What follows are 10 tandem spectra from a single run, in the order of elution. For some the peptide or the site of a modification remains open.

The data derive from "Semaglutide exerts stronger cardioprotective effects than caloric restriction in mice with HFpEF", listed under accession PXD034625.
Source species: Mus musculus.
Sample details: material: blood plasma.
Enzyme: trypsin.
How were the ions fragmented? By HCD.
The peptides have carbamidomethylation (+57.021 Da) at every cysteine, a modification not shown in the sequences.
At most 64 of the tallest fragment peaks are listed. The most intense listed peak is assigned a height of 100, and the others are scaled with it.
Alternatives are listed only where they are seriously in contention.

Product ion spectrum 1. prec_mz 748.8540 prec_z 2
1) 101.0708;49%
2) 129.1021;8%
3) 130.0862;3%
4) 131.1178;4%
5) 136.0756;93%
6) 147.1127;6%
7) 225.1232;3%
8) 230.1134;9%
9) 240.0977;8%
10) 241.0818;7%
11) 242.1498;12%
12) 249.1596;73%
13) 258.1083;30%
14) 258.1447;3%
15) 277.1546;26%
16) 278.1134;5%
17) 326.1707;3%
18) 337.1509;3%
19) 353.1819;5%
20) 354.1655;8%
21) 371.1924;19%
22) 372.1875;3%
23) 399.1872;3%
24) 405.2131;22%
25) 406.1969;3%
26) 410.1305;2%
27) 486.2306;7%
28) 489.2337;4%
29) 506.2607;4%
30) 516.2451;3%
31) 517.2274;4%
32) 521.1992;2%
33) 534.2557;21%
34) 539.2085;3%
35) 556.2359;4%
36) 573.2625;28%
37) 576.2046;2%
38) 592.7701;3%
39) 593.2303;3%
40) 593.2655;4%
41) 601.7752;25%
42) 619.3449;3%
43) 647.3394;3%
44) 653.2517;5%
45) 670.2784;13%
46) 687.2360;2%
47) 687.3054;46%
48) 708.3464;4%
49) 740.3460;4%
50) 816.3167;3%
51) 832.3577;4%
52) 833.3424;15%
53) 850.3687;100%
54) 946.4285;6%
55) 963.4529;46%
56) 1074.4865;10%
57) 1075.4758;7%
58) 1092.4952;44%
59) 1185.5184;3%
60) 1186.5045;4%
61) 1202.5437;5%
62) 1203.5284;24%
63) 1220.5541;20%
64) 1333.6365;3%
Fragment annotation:
y1 +K: 147.1127
y3 +N[-17.0265]Q: 372.1875
y4 +N: 486.2306
y5 +S: 573.2625
y6 +N: 687.3054
y7 +Y: 850.3687
y8 +I: 963.4529
y9 +E: 1092.4952
y10 +Q: 1220.5541
y11 +L: 1333.6365
b2 +YL: 277.1546
b3 +Q: 405.2131
b4 +E: 534.2557
b5 +I: 647.3394
y1-18: 129.1021
y1-17: 130.0862
y2-17: 258.1447
y5-17: 556.2359
y6-17: 670.2784
y7-18: 832.3577
y7-17: 833.3424
y8-17: 946.4285
y9-18: 1074.4865
y9-17: 1075.4758
y10-18: 1202.5437
y10-17: 1203.5284
y10-18^2: 601.7752
b4-18: 516.2451
b4-17: 517.2274
a2: 249.1596
a4: 506.2607
a5: 619.3449
precursor-17^2: 740.3460
internal QE-28: 230.1134
internal QE-18: 240.0977
internal LQ: 242.1498
internal QE: 258.1083
internal YN: 278.1134
internal LQE-18: 353.1819
internal LQE: 371.1924
internal EIY: 406.1969
imm(Q): 101.0708
imm(Y): 136.0756
Top candidate: YLQEIYNSNN[-17.0265]QK - 0.35; YLQEIYNSNNQ[-17.0265]K - 0.20; YLQEIYNSN[-17.0265]NQK - 0.15
Same sequence; the site is what is uncertain.
Measured neutral mass: 1495.693 Da

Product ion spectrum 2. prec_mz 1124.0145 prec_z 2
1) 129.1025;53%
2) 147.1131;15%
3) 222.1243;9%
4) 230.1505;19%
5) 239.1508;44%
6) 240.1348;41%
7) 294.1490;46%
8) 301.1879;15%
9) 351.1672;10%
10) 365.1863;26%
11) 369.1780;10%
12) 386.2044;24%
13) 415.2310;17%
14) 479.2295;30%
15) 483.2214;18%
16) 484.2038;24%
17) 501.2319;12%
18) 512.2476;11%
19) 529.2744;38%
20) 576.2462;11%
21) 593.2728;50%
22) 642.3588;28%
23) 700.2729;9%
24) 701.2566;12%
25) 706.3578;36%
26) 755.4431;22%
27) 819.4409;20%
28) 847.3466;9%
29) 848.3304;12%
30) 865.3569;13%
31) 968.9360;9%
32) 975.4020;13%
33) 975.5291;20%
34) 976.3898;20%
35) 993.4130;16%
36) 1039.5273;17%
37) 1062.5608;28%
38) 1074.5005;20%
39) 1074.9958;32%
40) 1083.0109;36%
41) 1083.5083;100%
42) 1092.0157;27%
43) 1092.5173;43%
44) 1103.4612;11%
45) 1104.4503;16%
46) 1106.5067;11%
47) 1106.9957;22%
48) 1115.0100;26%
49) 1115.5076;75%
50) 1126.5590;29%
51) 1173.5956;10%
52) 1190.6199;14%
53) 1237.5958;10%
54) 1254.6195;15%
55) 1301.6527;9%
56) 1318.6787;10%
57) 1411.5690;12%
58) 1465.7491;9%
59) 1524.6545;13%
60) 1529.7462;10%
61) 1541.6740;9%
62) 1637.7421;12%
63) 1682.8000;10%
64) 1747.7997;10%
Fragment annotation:
y1 +K: 147.1131
y2 +M[+15.9949]: 294.1490
y3 +A: 365.1863
y4 +N: 479.2295
y5 +N: 593.2728
y6 +L: 706.3578
y7 +L: 819.4409
y9 +GY: 1039.5273
y10 +S: 1126.5590
y11 +Q: 1254.6195
y13 +FQ: 1529.7462
b3 +QKE: 386.2044
b4 +N[+0.9840]: 501.2319
b7 +GCF: 865.3569
b8 +Q: 993.4130
b13: 1541.6740
y1-18: 129.1025
y2-64: 230.1505
y3-64: 301.1879
y4-64: 415.2310
y5-64: 529.2744
y5-17: 576.2462
y6-64: 642.3588
y7-64: 755.4431
y9-64: 975.5291
y10-64: 1062.5608
y11-64: 1190.6199
y11-17: 1237.5958
y12-64: 1318.6787
y13-64: 1465.7491
y15-64: 1682.8000
b2-18: 239.1508
b2-17: 240.1348
b3-17: 369.1780
b4-18: 483.2214
b4-17: 484.2038
b6-18: 700.2729
b6-17: 701.2566
b7-18: 847.3466
b7-17: 848.3304
b8-18: 975.4020
b8-17: 976.3898
b9-18: 1103.4612
b9-17: 1104.4503
b12-17: 1411.5690
b13-17: 1524.6545
b14-17: 1637.7421
b17-17^2: 968.9360
precursor-64^2: 1092.0157
precursor-18^2: 1115.0100
precursor-17^2: 1115.5076
precursor-64^2 iso1: 1092.5173
Top candidate: QKEN[+0.9840]GCFQQSGYLLNNAM[+15.9949]K - 0.99
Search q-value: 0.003
Measured neutral mass: 2246.014 Da

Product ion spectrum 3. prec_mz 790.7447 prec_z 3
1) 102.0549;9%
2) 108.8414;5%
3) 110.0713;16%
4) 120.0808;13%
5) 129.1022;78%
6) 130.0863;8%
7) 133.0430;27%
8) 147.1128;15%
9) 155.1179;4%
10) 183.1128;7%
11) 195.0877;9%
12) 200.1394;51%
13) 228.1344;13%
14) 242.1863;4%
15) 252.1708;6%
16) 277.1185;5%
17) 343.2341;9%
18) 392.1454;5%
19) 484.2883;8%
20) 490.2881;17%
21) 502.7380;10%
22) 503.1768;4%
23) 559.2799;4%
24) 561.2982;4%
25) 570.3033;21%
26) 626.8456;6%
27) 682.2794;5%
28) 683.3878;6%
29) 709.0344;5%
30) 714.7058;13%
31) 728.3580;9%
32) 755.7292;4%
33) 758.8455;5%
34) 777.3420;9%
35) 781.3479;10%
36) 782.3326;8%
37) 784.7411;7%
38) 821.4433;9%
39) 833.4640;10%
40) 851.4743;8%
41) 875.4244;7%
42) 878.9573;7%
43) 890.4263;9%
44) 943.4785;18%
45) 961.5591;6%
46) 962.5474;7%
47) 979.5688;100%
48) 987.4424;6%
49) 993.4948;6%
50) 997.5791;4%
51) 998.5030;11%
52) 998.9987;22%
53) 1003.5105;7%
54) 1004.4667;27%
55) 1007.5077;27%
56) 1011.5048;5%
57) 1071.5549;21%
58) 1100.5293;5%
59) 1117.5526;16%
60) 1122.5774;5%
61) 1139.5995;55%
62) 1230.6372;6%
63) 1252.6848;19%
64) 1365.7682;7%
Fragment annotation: none made
Top candidate: unknown
Measured neutral mass: 2369.212 Da

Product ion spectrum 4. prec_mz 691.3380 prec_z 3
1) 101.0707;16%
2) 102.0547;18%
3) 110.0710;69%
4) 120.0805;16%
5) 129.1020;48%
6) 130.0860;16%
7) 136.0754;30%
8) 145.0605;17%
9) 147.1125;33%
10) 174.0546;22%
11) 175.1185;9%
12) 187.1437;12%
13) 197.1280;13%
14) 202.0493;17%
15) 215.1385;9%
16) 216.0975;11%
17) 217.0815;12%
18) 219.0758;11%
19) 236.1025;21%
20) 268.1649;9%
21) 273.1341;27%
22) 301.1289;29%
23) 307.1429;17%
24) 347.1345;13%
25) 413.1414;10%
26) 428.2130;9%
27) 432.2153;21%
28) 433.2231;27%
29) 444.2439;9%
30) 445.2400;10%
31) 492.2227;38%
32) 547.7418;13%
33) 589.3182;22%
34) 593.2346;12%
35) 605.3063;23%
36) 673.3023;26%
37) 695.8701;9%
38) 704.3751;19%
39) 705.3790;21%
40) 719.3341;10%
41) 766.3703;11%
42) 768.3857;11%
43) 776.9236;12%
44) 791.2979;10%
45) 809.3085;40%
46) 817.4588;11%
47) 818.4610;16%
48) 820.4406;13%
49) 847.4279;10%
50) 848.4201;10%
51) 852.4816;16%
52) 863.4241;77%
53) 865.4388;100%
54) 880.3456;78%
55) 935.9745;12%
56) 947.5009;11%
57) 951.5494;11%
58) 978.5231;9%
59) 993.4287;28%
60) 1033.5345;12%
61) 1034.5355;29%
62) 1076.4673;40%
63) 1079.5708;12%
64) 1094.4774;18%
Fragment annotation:
y1 +K: 147.1125
y6: 768.3857
y7 +P: 865.4388
y7^2: 433.2231
y8 +I: 978.5231
y9 +T: 1079.5708
b2 +HY: 301.1289
b4 +YE: 593.2346
b6 +SE: 809.3085
b7 +A: 880.3456
b8 +L: 993.4287
b9 +T: 1094.4774
b9^2: 547.7418
y1-18: 129.1020
y1-17: 130.0860
y7-18: 847.4279
y7-17: 848.4201
b6-18: 791.2979
b9-18: 1076.4673
a2: 273.1341
internal LT-28: 187.1437
internal LT-18: 197.1280
internal LT: 215.1385
internal ES: 217.0815
internal PSKD: 428.2130
internal PSKDW[+3.9949]T: 719.3341
imm(E): 102.0547
imm(H): 110.0710
imm(Y): 136.0754
Top candidate: HYYESEALTIPSKDW[+3.9949]TK - 0.75
Measured neutral mass: 2070.992 Da

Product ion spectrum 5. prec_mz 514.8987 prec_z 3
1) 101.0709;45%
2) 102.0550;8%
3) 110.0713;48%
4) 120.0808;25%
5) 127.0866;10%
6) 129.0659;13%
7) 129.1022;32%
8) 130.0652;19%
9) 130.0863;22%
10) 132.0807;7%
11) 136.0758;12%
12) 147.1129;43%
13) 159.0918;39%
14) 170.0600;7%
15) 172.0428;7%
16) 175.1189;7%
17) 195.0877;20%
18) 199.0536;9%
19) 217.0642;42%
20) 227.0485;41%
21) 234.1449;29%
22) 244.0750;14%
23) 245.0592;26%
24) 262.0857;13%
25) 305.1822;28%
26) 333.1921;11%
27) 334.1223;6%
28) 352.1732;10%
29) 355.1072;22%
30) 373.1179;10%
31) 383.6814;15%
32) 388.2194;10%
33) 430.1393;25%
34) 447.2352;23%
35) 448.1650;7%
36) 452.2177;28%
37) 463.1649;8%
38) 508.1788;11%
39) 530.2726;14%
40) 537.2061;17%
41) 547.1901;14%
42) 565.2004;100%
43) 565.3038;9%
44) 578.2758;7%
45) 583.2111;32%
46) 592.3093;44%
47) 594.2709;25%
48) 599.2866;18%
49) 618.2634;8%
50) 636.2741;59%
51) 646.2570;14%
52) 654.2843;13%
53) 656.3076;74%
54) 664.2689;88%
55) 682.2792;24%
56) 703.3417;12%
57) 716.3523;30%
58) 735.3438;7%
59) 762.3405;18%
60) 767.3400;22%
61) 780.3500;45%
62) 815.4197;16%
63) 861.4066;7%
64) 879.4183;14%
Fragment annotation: none made
Top candidate: no reliable match
Measured neutral mass: 1541.674 Da

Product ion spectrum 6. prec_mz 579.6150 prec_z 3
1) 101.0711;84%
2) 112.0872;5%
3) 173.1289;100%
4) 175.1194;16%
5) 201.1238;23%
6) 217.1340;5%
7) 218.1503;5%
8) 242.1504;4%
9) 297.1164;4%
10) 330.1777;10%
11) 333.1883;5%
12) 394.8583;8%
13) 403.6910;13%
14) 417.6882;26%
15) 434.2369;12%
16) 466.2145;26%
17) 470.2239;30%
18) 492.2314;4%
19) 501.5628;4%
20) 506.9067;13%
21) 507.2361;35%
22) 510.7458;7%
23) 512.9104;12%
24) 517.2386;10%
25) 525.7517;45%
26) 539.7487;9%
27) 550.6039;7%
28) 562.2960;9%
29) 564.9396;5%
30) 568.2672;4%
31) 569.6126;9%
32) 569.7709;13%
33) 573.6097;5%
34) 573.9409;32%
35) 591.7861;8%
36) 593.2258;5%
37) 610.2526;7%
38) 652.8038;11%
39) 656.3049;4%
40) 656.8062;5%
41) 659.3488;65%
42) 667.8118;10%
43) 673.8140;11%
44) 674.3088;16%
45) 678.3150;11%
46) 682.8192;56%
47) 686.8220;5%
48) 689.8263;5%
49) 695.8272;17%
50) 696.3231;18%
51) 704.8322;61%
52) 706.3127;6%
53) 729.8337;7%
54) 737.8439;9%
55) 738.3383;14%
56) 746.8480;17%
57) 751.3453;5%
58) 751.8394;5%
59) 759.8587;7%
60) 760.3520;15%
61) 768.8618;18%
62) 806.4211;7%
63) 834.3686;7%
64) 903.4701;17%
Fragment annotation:
y1 +R: 175.1194
y3 +AS: 333.1883
y4 +T: 434.2369
y5 +Q: 562.2960
y6 +P: 659.3488
y6^2: 330.1777
y7 +F: 806.4211
y8 +P: 903.4701
y11^2 +E[+37.9469]IQ: 656.3049
y12^2 +P: 704.8322
y12^3: 470.2239
y13^2 +Q: 768.8618
y13^3: 512.9104
y14^3 +L: 550.6039
b2 +SL: 201.1238
b5 +QPE[+37.9469]: 593.2258
b6 +I: 706.3127
b7 +Q: 834.3686
y12-18^2: 695.8272
y12-17^2: 696.3231
y13-18^2: 759.8587
y13-17^2: 760.3520
a2: 173.1289
a6: 678.3150
precursor-18^3: 573.6097
precursor-17^3: 573.9409
internal LQ: 242.1504
imm(Q): 101.0711
imm(R-17): 112.0872
y11^2 iso1: 656.8062
Top candidate: SLQPEIQPFPQTASR plus a calcium ion in place of two protons (+37.947 Da), site not determined - 0.90
Measured neutral mass: 1735.823 Da

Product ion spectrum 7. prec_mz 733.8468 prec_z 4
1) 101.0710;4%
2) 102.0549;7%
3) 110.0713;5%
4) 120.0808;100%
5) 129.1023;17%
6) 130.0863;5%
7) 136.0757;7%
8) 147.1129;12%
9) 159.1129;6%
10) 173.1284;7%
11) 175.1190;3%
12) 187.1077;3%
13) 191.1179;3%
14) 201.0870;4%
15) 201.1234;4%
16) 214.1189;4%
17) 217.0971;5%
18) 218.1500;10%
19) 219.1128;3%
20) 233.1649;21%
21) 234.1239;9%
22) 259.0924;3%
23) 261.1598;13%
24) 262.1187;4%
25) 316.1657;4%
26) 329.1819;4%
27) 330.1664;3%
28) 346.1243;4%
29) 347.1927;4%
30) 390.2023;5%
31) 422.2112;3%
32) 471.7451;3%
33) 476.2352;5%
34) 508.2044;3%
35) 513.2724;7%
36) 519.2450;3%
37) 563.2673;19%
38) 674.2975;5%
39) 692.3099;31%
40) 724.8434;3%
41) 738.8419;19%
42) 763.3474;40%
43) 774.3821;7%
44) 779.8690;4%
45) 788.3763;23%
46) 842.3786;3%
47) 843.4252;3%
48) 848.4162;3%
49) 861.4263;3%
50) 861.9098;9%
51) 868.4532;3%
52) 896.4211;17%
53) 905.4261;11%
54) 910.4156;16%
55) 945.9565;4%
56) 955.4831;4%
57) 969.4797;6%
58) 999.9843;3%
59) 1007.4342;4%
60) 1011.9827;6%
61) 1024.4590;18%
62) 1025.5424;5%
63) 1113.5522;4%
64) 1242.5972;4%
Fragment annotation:
y1 +K: 147.1129
y2 +A: 218.1500
y3 +E: 347.1927
y4 +E: 476.2352
y5 +S: 563.2673
y6 +E: 692.3099
y7 +A: 763.3474
y8 +F: 910.4156
y9 +N: 1024.4590
b2 +FL: 261.1598
b3 +E: 390.2023
b4 +E: 519.2450
b12^2: 738.8419
b13^2 +V: 788.3763
b14^2 +F: 861.9098
b15^2 +S: 905.4261
b17^2 +VN: 1011.9827
y1-18: 129.1023
y1-17: 130.0863
y2-17: 201.1234
y3-18: 329.1819
y3-17: 330.1664
y6-18: 674.2975
y9-17: 1007.4342
b13-17^2: 779.8690
b15-18^2: 896.4211
b16-18^2: 945.9565
a2: 233.1649
internal SV-28: 159.1129
internal SV: 187.1077
internal FA-28: 191.1179
internal EA: 201.0870
internal VN: 214.1189
internal FA: 219.1128
internal NF-28: 234.1239
internal EE: 259.0924
internal NF: 262.1187
internal ESE: 346.1243
imm(Q): 101.0710
imm(E): 102.0549
imm(H): 110.0713
imm(F): 120.0808
imm(Y): 136.0757
Top candidate: FLEEAKNH[+15.9949]YQAEVFSVNFAESEEAK - 0.25
Measured neutral mass: 2931.358 Da

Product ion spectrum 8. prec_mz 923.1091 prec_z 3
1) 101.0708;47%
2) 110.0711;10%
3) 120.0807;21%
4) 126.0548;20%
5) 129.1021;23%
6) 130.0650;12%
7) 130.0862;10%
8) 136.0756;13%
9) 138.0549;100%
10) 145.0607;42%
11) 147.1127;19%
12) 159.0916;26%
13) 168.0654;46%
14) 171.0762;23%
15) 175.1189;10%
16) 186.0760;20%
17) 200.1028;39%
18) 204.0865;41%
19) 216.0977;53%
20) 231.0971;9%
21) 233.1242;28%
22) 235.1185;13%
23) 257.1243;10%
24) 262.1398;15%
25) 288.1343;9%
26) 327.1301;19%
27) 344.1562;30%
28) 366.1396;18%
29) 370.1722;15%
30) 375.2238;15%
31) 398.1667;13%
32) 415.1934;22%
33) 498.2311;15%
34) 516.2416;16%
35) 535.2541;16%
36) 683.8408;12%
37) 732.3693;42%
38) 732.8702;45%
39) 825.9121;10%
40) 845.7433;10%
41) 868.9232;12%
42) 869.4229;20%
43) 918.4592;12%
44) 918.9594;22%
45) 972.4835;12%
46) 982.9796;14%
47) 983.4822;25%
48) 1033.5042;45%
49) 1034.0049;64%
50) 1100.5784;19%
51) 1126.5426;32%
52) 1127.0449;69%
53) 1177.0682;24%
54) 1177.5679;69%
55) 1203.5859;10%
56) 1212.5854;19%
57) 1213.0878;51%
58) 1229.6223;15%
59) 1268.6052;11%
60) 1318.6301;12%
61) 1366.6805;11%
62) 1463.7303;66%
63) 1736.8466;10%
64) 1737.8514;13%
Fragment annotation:
y1 +K: 147.1127
y2 +D: 262.1398
y3 +L: 375.2238
y4 +C: 535.2541
y9: 972.4835
y10 +K: 1100.5784
y11 +E: 1229.6223
y12 +H: 1366.6805
y12^2: 683.8408
y13 +P: 1463.7303
y13^2: 732.3693
y15 +SW: 1736.8466
y15^2: 868.9232
y16^2 +V: 918.4592
y17^2 +E: 982.9796
y18^2 +T: 1033.5042
y19^2 +W: 1126.5426
y20^2 +T: 1177.0682
y21^2 +A: 1212.5854
b2 +SG: 145.0607
b3 +A: 216.0977
b4 +Q: 344.1562
b5 +A: 415.1934
b6 +T: 516.2416
y1-18: 129.1021
y1-17: 130.0862
y21-18^2: 1203.5859
b4-17: 327.1301
b5-17: 398.1667
b6-18: 498.2311
internal AQ: 200.1028
internal TE: 231.0971
internal PH: 235.1185
internal GAQ: 257.1243
internal TW: 288.1343
imm(Q): 101.0708
imm(H): 110.0711
imm(W): 159.0916
y13^2 iso1: 732.8702
y15^2 iso1: 869.4229
y16^2 iso1: 918.9594
y17^2 iso1: 983.4822
y18^2 iso1: 1034.0049
y19^2 iso1: 1127.0449
y21^2 iso1: 1213.0878
y15 iso1: 1737.8514
Top candidate: SGAQATWTEVSWPHEKVD[-18.0106]GALCLDK - 0.80
Measured neutral mass: 2766.305 Da

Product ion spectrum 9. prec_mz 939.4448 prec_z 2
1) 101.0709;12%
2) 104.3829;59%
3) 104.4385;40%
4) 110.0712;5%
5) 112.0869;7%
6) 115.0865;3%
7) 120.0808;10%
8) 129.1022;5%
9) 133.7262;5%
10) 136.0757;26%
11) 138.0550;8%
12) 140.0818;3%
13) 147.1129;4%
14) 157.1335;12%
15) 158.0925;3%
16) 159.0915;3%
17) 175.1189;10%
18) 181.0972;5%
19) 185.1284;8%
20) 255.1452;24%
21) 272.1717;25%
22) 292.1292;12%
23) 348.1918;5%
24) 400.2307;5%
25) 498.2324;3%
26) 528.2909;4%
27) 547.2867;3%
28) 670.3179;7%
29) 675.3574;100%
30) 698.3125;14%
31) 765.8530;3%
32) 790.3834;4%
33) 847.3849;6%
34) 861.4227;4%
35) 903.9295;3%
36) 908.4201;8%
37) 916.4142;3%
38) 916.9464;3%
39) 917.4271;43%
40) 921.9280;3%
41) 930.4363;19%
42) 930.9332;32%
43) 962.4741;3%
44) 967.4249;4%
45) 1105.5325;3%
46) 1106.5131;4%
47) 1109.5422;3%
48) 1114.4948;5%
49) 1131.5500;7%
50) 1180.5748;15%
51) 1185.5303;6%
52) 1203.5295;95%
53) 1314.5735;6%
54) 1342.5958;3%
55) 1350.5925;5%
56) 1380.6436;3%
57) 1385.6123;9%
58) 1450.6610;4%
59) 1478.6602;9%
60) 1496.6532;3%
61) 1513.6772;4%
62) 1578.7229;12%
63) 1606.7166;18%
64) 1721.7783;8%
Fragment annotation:
y1 +R: 175.1189
y2 +P: 272.1717
y3 +Q: 400.2307
y4 +Q: 528.2909
y5 +F: 675.3574
y6 +D: 790.3834
y7 +A: 861.4227
y8 +T: 962.4741
y9 +F: 1109.5422
y10 +A: 1180.5748
y13^2 +QAE[+21.9819]: 765.8530
y14^2 +Y: 847.3849
y15^2 +L: 903.9295
b2 +AL: 185.1284
b3 +Y: 348.1918
b5 +QA: 547.2867
b6 +E[+21.9819]: 698.3125
b8 +AF: 916.4142
b11 +TAD: 1203.5295
b12 +F: 1350.5925
b13 +Q: 1478.6602
b14 +Q: 1606.7166
y1-17: 158.0925
y2-17: 255.1452
y11-17: 1314.5735
y12-17: 1385.6123
y13-17: 1513.6772
b11-18: 1185.5303
a2: 157.1335
a6: 670.3179
a13: 1450.6610
a14: 1578.7229
precursor-18^2: 930.4363
precursor-17^2: 930.9332
internal YQ: 292.1292
imm(Q): 101.0709
imm(R-17): 112.0869
imm(F): 120.0808
imm(Y): 136.0757
Top candidate: ALYQAEAFTADFQQPR with a sodium ion in place of a proton (+21.982 Da); the site is not settled - 0.90
Measured neutral mass: 1876.875 Da

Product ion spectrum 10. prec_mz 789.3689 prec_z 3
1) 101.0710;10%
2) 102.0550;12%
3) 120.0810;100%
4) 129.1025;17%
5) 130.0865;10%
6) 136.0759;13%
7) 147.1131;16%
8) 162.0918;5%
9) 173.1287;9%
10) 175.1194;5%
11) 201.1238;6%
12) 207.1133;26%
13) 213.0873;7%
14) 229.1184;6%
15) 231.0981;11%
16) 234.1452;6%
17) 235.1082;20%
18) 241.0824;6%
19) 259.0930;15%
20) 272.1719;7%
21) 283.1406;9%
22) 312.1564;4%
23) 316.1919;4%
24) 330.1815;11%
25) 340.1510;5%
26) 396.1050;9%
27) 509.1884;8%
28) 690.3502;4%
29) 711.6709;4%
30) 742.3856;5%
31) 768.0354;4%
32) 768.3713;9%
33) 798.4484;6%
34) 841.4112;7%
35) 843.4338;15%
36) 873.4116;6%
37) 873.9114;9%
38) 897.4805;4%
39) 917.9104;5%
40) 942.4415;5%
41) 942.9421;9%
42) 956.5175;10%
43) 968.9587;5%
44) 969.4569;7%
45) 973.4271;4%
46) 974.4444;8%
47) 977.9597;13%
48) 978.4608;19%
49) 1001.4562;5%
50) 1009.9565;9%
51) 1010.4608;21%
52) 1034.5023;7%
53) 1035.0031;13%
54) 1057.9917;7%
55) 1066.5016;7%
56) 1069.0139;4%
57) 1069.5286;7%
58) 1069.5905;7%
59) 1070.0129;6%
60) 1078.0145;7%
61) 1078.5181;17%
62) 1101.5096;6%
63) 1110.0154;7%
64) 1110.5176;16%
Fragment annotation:
y1 +K: 147.1131
y14^2: 873.4116
y16^2 +SD: 974.4444
y17^2 +A: 1009.9565
y18^2 +I: 1066.5016
y19^2 +S: 1110.0154
b2 +FS: 235.1082
y1-18: 129.1025
y1-17: 130.0865
y14-64^2: 841.4112
y16-64^2: 942.4415
y17-64^2: 977.9597
y18-64^2: 1034.5023
y18-17^2: 1057.9917
y19-64^2: 1078.0145
b3-18: 330.1815
a2: 207.1133
precursor-64^3: 768.0354
internal SI-28: 173.1287
internal SI: 201.1238
internal EE-28: 231.0981
internal EE-18: 241.0824
internal EE: 259.0930
imm(E): 102.0550
imm(F): 120.0810
imm(Y): 136.0759
precursor-64^3 iso1: 768.3713
y14^2 iso1: 873.9114
y16-64^2 iso1: 942.9421
y17-64^2 iso1: 978.4608
y18-64^2 iso1: 1035.0031
y19-64^2 iso1: 1078.5181
y19^2 iso1: 1110.5176
Top candidate: FSIASDYRLEEDVLPEM[+15.9949]GIK, carrying a calcium ion in place of two protons (+37.947 Da) at an undetermined site - 0.35
Measured neutral mass: 2365.085 Da